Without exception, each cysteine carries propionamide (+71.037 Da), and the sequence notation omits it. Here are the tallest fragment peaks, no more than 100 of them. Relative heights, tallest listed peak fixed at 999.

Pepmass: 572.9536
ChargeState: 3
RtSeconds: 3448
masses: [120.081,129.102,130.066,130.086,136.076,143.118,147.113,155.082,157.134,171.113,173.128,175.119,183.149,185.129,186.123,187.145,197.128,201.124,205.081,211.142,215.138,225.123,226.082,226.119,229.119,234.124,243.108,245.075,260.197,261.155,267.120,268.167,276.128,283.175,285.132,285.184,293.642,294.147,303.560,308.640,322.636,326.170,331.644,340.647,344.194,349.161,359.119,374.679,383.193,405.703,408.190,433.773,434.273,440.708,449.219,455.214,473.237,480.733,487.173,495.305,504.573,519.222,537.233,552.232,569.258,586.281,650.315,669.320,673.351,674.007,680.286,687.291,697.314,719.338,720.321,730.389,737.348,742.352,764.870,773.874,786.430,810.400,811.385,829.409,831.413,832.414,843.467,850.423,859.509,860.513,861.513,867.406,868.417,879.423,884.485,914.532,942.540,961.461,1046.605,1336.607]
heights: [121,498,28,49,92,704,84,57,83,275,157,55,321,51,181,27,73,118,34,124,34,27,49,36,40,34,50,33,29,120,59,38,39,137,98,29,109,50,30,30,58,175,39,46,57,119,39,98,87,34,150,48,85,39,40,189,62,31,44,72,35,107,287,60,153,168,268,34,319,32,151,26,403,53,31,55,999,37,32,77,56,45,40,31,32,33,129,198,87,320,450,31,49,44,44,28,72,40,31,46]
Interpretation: GLPIDENQLSLEM[Oxidation]NK
Conf.: high
Modified residues: oxidation on M13
Monoisotopic mass: 1715.8400 Da
Intensity explained: 51%
Bond coverage: 10 of 14
Protein: Neprilysin (MME, E1BPL8)
Species: Bos taurus
Measured neutral mass: 1715.839 Da
Assigned peaks: {"y1-H2O": 129.102, "y1-NH3": 130.086, "a2": 143.118, "y1": 147.113, "b2": 171.113, "y2": 261.155, "b3": 268.167, "int. PID": 326.170, "y3-CH4SO": 344.194, "int. DEN": 359.119, "y3": 408.190, "int. PIDE": 455.214, "y4-CH4SO": 473.237, "y4-H2O": 519.222, "y4": 537.233, "int. PIDEN": 569.258, "y5": 650.315, "y6-CH4SO": 673.351, "int. PIDENQ": 697.314, "y6-H2O": 719.338, "y6-NH3": 720.321, "y6": 737.348, "y13-H2O++": 764.870, "y13++": 773.874, "y7-CH4SO": 786.430, "y7-H2O": 832.414, "y7": 850.423, "y8-NH3": 961.461, "y11": 1336.607}

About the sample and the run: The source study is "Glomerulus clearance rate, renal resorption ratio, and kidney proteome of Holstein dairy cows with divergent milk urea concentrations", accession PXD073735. In terms of species, the sample is from Bos taurus. The sample: strain: German Holstein; material: kidney cortex and medulla; medium: total mixed ration, 15% crude protein. Digested with trypsin. The instrument was Q Exactive HF.